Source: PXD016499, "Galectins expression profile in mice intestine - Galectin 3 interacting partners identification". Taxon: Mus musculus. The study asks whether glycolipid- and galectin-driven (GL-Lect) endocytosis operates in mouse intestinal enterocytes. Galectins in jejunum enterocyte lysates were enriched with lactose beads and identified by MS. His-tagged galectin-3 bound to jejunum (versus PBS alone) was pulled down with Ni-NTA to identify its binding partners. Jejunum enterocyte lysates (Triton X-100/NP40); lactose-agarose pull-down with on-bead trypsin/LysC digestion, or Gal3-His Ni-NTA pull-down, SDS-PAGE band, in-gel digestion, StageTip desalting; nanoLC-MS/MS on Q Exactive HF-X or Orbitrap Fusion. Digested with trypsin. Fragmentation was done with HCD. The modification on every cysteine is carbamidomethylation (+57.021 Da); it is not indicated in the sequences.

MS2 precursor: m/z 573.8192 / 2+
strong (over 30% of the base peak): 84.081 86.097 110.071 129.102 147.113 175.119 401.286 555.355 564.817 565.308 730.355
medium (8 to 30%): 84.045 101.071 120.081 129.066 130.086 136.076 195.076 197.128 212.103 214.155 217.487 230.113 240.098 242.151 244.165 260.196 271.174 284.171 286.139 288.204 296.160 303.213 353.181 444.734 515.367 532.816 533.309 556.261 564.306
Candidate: QLQM[+15.9949]DVIRK
Estimated probability: 0.99
Close rivals: none in contention
PTMs: oxidation on M4 | Formula: C48H87N15O15S | Theoretical neutral mass: 1145.6227 Da | Precursor mass error: +1.0 ppm | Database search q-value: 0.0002 | Taxon: Mus musculus | Measured neutral mass: 1145.624 Da | Stretches of unproven order: Q1-L2, Q3-D5, V6-I7
Fragment matches: imm Q-NH3 at 84.045; imm K-NH3 at 84.081; imm L/I at 86.097; a_1 at 101.071; y_1-H2O at 129.102; y_1-NH3 at 130.086; y_1 at 147.113; a_2 at 214.155; b_2 at 242.151; y_2 at 303.213; b_3-NH3 at 353.181; y_7-NH3(2+) at 444.734; y_4 at 515.367; parent-H2O(2+) at 564.817; parent-NH3(2+) at 565.308